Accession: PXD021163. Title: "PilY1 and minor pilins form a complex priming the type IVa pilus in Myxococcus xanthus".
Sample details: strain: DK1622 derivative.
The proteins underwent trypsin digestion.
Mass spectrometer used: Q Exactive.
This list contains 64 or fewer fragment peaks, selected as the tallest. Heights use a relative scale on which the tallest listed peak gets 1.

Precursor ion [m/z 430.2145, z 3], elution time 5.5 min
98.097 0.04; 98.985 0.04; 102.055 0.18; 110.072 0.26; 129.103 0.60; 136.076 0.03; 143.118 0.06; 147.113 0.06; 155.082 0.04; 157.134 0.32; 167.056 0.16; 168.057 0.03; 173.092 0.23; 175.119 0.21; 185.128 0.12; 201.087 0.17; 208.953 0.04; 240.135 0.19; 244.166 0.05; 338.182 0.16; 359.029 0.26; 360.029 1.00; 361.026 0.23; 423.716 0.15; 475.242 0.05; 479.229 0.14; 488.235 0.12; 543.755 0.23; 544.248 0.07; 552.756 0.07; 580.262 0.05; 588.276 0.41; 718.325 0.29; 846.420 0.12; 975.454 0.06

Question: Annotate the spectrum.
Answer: 175.119 -> y1 +R, 338.182 -> y2 +Y, 475.242 -> y3 +H, 718.325 -> y5 +EN, 846.420 -> y6 +K, 423.716 -> y6^2, 975.454 -> y7 +E, 488.235 -> y7^2, 552.756 -> y8^2 +E, 588.276 -> y9^2 +A, 185.128 -> b2 +IA, 479.229 -> y7-18^2, 543.755 -> y8-18^2, 544.248 -> y8-17^2, 157.134 -> a2, 173.092 -> internal AE-28, 201.087 -> internal AE, 102.055 -> imm E, 110.072 -> imm H, 136.076 -> imm Y

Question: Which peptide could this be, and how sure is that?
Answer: IAEEKENHYR - very strong

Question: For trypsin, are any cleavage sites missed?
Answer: 1 (after K5).

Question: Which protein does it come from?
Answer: Beta-phosphoglucomutase (MXAN_2697, Q1D8V9), residues 75 to 84.